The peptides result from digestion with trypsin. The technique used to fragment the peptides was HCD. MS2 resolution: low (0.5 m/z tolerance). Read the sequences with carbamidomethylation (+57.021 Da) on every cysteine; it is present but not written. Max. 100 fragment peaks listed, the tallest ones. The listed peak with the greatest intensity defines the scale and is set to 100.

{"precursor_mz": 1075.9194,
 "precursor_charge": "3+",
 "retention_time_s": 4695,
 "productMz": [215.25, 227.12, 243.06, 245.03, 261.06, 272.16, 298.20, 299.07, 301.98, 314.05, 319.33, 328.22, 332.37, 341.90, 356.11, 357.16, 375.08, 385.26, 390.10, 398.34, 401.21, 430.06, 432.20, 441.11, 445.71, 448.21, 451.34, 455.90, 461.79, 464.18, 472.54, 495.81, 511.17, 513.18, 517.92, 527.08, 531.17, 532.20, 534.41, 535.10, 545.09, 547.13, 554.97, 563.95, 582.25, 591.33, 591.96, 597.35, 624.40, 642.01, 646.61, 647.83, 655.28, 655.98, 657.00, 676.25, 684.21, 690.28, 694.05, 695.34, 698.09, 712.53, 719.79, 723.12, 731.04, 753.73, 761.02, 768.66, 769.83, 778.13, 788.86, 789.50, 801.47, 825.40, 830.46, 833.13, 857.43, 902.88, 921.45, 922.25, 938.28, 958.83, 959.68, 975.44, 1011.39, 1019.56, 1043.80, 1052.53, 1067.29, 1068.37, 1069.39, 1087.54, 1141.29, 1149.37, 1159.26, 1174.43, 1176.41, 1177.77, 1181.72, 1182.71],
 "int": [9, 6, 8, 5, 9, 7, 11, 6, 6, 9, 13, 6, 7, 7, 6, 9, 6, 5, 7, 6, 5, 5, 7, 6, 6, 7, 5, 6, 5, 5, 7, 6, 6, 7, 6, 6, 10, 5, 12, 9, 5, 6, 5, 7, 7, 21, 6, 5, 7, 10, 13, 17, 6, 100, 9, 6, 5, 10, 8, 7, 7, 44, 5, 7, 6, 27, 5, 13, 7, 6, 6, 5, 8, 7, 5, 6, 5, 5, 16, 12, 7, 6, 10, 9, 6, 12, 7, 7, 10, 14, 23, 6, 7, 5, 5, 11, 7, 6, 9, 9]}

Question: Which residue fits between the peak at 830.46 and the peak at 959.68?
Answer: The distance between the peaks is 129.22, which fits the residue mass of glutamate (E), 129.04.

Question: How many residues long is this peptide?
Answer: Length: 30 residues.

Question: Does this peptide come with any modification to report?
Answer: The answer is no.

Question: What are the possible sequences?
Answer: ATAEALHNIFLEIIIAPSFSQEALDVLTAK, 99%

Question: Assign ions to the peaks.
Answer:
y3+	319.33
y4+	432.20
y5+	531.17
b11++	591.33
b12++	655.98
b13++	712.53
y8+	830.46
b9+	921.45
b9+ 13C	922.25
y9+	959.68
b10+	1068.37
y10+	1087.54
y11+	1174.43
b11+	1181.72

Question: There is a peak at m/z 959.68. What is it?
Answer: The signal at m/z 959.68 corresponds to y9+, namely the last 9 residues (EALDVLTAK), charge 1+.

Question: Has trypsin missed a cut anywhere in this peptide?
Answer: Missed cleavages: none.

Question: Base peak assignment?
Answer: Ion: b12++. m/z: 655.98. Corresponds to the first 12 residues (ATAEALHNIFLE), charge 2+.